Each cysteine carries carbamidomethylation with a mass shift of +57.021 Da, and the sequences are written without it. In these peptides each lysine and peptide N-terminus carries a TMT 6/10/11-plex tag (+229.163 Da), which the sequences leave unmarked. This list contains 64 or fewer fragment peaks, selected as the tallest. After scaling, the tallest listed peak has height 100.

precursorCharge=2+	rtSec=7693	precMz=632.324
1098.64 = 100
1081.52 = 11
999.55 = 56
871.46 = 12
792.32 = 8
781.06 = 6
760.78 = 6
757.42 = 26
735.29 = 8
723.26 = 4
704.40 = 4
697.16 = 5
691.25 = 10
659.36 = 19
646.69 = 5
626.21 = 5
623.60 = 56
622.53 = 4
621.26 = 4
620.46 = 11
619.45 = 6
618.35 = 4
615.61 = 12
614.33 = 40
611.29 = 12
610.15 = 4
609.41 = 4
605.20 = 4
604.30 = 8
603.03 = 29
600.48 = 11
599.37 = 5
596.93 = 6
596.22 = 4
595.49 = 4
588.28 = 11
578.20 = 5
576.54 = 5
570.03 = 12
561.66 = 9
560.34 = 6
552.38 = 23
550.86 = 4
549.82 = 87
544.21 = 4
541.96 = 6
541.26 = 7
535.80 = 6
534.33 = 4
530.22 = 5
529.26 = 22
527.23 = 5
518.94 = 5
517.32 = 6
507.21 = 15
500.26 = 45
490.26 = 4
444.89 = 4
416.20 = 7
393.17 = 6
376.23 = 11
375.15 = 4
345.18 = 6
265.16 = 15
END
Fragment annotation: 265.16 -> y2 +VM[Oxidation]; 393.17 -> y3 +Q; 507.21 -> y4 +N; 735.29 -> y6 +VE; 416.20 -> b2 +AD; 529.26 -> b3 +I; 757.42 -> b5 +VE; 871.46 -> b6 +N; 999.55 -> b7 +Q; 1098.64 -> b8 +V; 375.15 -> y3-H2O; 376.23 -> y3-NH3; 490.26 -> y4-NH3; 1081.52 -> b8-NH3; 623.60 -> p-H2O++; 530.22 -> b3 M+1
First choice: ADIVENQVM[Oxidation]
Assignment confidence: near certain
Molecular formula: C50[13C]4H91N12[15N]O19S | Share of listed intensity explained: 41% | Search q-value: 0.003 | Termini: one end was not made by the enzyme

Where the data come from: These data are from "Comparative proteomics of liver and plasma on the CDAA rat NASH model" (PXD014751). Source organism: Rattus norvegicus. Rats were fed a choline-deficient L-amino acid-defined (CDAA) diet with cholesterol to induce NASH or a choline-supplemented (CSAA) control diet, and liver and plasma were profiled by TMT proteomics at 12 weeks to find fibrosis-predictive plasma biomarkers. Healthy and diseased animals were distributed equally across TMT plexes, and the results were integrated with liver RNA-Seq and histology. Experimental condition: strain: Han Wistar (RjHan:WI); time: 12 weeks on diet; diet: CDAA and CSAA animals mixed in one TMT plex. The peptides come from proteins digested with trypsin. How were the spectra acquired? On Orbitrap Fusion Lumos, using CID. Expect fragment mass errors of up to 0.5 m/z.